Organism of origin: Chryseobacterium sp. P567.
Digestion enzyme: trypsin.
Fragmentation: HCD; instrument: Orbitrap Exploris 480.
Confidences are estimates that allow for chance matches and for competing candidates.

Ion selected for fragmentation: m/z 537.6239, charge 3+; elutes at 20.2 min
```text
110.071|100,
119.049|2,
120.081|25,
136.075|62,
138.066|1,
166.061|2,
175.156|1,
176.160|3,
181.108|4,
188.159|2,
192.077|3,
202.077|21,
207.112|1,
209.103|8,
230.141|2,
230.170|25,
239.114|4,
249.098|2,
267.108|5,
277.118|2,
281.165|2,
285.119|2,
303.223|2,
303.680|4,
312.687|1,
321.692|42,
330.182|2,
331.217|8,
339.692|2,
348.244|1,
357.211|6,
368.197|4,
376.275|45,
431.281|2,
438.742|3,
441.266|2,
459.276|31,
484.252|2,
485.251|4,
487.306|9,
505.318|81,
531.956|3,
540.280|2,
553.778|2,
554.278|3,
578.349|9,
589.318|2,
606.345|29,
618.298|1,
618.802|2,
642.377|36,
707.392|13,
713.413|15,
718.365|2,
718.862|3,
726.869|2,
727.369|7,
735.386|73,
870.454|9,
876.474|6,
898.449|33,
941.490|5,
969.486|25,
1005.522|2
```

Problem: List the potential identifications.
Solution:
  [TMT6plex]-TQFEYAHEK[TMT6plex] (prob. 0.99)

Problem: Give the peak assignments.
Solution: y1+ (376.275) | y2+ (505.318) | y3+ (642.377) | y3++ (321.692) | y4+ (713.413) | y4++ (357.211) | y5+ (876.474) | y5++ (438.742) | y6+ (1005.522) | b1+ (331.217) | b2+ (459.276) | b3+ (606.345) | b4+ (735.386) | b5+ (898.449) | b6+ (969.486) | b7++ (553.778) | b8++ (618.298) | y2-H2O+ (487.306) | y3-H2O++ (312.687) | b2-H2O+ (441.266) | b3-NH3+ (589.318) | b4-NH3+ (718.365) | a1+ (303.223) | a2+ (431.281) | a3+ (578.349) | a4+ (707.392) | a5+ (870.454) | a6+ (941.490) | internal AH-CO (181.108) | internal AH (209.103) | internal HE-CO (239.114) | internal HE-H2O (249.098) | internal HE (267.108) | internal FE (277.118) | immonium H (110.071) | immonium F (120.081) | immonium Y (136.075) | tag ion (230.170) | b8++ 13C (618.802)

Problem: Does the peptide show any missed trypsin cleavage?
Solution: No missed cleavages.

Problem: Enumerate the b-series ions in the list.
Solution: b1, b2, b3, b4, b5, b6, b7 and b8.

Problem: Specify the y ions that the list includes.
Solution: y1, y2, y3, y4, y5 and y6.